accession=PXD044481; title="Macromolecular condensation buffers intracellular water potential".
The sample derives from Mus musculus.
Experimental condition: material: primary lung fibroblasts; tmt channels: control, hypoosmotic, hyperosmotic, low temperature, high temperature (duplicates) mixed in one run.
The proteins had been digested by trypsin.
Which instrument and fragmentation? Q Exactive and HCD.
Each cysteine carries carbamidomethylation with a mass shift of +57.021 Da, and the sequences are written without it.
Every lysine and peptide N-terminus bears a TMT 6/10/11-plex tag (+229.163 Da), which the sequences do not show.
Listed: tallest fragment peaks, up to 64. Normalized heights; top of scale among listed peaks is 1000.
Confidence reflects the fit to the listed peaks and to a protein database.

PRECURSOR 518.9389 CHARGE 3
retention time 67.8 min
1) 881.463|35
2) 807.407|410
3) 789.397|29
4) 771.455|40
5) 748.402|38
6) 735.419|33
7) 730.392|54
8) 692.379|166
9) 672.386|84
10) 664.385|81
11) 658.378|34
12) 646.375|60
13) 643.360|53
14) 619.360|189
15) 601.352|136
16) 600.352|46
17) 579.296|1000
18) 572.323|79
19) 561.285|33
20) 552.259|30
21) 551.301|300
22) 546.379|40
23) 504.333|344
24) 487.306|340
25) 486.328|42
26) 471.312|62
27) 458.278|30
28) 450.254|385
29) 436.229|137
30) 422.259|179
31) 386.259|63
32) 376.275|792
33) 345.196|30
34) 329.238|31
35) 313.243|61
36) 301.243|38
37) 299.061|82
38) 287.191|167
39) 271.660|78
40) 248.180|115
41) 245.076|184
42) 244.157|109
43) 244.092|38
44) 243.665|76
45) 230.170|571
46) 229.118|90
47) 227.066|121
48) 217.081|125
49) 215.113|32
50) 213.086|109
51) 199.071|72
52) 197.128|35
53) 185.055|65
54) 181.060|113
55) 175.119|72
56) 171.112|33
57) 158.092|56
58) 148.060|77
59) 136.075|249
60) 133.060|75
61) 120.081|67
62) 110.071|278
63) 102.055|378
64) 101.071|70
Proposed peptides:
* GYELDEDQK, 0.99
Modifications: only the fixed ones; Calculated mass: 1553.7979 Da; Cleavages seen: 8 of 8; Protein match: Multiple epidermal growth factor-like domains protein 6 (Megf6, Q80V70); Protein's organism: Mus musculus; Precursor neutral mass: 1553.795 Da; Order taken from the database: none
Ions assigned:
101.07  imm. Q
102.06  imm. E
136.08  imm. Y
217.08  int. DE-CO
227.07  int. DE-H2O
229.12  int. LD
230.17  intact tag
244.09  int. DQ
244.16  y2-NH3 2+
245.08  int. DE
287.19  b1
376.28  y1
422.26  a2
450.25  b2
487.31  y2-NH3
504.33  y2
551.30  a3
561.29  b3-H2O
579.30  b3
601.35  y3-H2O
619.36  y3
664.39  a4
692.38  b4
730.39  y4-H2O
748.40  y4
789.40  b5-H2O
807.41  b5